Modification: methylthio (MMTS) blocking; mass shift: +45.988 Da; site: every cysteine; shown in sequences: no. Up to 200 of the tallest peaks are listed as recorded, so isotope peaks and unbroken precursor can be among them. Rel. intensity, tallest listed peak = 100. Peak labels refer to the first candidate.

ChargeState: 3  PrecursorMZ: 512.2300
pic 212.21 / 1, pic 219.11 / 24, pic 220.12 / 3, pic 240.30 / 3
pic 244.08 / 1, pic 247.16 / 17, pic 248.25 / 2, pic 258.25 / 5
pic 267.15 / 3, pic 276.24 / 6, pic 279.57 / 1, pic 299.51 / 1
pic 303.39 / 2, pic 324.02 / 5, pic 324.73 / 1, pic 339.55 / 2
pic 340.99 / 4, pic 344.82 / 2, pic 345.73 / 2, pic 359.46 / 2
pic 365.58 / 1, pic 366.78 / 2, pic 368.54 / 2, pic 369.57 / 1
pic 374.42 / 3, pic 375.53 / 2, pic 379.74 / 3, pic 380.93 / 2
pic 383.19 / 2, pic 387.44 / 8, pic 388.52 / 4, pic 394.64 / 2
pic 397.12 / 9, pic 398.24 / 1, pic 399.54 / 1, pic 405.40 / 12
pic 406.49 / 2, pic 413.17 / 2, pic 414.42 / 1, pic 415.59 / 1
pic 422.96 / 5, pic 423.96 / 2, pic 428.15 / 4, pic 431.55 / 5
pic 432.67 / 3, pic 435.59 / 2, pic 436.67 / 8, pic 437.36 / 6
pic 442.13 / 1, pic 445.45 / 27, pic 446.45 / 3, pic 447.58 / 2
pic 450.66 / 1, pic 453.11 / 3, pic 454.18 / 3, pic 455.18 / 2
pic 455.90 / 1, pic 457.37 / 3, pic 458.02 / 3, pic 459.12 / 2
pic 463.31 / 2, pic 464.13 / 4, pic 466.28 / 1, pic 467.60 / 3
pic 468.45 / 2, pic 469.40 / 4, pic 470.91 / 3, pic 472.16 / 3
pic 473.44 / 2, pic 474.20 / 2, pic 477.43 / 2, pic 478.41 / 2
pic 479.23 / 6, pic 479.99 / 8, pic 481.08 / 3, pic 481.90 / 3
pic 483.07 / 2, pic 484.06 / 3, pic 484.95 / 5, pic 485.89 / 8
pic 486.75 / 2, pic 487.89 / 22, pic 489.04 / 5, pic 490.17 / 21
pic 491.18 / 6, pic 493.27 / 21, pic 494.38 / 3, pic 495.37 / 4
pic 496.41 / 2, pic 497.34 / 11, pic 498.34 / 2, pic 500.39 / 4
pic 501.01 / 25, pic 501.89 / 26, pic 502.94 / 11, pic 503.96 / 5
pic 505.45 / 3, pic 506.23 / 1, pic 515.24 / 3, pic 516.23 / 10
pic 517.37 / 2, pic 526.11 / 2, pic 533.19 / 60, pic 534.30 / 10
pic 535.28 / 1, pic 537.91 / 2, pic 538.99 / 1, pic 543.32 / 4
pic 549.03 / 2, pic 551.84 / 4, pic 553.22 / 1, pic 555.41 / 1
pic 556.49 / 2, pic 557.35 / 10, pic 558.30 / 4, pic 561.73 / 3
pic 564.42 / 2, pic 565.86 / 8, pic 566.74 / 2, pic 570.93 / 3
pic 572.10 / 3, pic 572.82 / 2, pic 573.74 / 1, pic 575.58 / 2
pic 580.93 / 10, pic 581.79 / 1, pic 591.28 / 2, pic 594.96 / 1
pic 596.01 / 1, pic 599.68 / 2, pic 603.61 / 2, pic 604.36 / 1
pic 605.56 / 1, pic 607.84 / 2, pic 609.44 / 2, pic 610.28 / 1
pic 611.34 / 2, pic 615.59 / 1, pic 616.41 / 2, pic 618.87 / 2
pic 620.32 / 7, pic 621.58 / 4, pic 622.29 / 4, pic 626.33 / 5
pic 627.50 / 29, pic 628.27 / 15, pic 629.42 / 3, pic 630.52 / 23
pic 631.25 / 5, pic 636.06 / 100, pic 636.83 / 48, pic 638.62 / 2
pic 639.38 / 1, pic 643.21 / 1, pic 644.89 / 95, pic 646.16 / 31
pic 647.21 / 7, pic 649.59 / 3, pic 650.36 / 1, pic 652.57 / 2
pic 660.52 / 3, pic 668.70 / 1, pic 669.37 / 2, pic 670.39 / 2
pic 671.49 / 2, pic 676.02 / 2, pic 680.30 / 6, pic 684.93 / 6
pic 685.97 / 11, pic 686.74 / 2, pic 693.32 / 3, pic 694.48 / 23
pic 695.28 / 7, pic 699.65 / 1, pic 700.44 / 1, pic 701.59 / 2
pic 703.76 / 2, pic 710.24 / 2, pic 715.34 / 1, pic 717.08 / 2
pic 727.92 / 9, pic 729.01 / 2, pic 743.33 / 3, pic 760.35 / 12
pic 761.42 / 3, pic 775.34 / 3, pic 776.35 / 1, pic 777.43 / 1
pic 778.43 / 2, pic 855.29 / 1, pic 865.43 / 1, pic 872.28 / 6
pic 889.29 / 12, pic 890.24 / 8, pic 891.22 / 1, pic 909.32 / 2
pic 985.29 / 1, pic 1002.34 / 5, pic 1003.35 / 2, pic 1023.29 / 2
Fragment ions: 533.19 y4, 646.16 y5 +I, 760.35 y6 +N, 580.93 y9^2 +HNC, 644.89 y10^2 +Q, 694.48 y11^2 +V, 247.16 b2 +FV, 626.33 b5 +QHN, 775.34 b6 +C, 889.29 b7 +N, 445.45 b7^2, 1002.34 b8 +I, 501.89 b8^2, 630.52 b10^2 +QE, 516.23 y4-NH3, 219.11 a2, 517.37 y4-NH3 iso1, 534.30 y4 iso1, 647.21 y5 iso1, 761.42 y6 iso1, 776.35 b6 iso1, 890.24 b7 iso1, 1003.35 b8 iso1
Proposed sequence: FVQHNCNIQEEK
Certainty: 99%
PTMs: only the fixed ones | Formula: C64H99N19O21S2 | Monoisotopic mass: 1533.6704 Da | Error: -1.5 ppm | Matched intensity: 34% | Backbone bonds with an ion: 8 of 11 | Source protein: Uncharacterized protein (BEMITA_LOCUS6289, A0A9P0ABS0) | Position in protein: 279-290 | Protein's organism: Bemisia tabaci | Precursor neutral mass: 1533.668 Da | Residues the ladder does not order: H4-N5, Q9-E10, E11-K12

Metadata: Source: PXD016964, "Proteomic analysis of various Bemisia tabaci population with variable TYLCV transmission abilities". The sample was obtained from Bemisia tabaci. Recorded for this sample: material: whole adult insects; medium: cotton seedlings. Digestion: trypsin. Instrument: LTQ Orbitrap Velos. MS2 resolution: low (0.5 m/z tolerance).